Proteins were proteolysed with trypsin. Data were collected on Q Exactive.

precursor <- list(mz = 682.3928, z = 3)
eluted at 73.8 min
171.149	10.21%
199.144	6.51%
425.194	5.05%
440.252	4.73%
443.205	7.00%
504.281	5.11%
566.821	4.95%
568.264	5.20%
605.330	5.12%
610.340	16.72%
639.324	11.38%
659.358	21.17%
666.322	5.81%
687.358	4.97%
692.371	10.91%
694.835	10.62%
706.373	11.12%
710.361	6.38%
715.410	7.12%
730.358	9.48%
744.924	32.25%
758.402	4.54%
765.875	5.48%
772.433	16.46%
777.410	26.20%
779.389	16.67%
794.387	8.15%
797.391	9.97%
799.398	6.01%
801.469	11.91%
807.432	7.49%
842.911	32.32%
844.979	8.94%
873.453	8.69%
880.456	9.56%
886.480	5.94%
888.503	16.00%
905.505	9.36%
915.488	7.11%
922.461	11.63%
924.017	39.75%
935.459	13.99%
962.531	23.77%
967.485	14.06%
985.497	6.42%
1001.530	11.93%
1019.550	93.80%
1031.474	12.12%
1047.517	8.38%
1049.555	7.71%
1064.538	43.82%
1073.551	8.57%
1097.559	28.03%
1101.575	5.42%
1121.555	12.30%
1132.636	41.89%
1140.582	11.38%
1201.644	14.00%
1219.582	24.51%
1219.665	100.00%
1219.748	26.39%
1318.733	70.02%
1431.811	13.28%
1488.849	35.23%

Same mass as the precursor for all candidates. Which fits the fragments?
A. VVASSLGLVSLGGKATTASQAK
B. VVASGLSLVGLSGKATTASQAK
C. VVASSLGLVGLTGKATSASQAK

The answer is A. Matched b and y ions: 20 for A, 15 for B and 14 for C.

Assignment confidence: secure, 99%
Peak assignments:
* 171.149 = a2
* 199.144 = b2
* 504.281 = y5
* 566.821 = y12++
* 605.330 = y6
* 610.340 = y13++
* 706.373 = y7
* 744.924 = y16++
* 777.410 = y8
* 801.469 = y17++
* 844.979 = y18++
* 888.503 = y19++
* 905.505 = y9
* 924.017 = y20++
* 962.531 = y10
* 1001.530 = y11-H2O
* 1019.550 = y11
* 1132.636 = y12
* 1201.644 = y13-H2O
* 1219.665 = y13
* 1318.733 = y14
* 1431.811 = y15
* 1488.849 = y16